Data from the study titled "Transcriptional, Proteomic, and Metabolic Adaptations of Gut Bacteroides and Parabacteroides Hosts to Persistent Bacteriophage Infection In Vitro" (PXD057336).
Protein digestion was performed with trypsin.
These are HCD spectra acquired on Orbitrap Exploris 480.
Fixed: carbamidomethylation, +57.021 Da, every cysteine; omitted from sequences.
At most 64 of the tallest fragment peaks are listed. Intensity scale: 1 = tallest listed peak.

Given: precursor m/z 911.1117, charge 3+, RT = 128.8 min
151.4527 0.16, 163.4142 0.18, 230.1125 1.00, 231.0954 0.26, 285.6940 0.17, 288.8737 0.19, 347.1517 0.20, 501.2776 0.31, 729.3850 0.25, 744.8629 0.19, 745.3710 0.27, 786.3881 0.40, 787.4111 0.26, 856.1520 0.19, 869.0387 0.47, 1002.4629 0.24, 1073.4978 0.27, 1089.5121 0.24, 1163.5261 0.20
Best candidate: NMVTGAAQM(+15.99)DGAIIVVAATDGPMPQTR
Posterior probability: 0.30
Close rivals: NM(+15.99)VTGAAQMDGAIIVVAATDGPMPQTR, probability 0.30
Too few site-determining ions to place the modification firmly.
Assigned peaks (top candidate): TGA internal (230.11), y4 (501.28), y7 (786.39), y9 (1002.46), y10 (1073.50)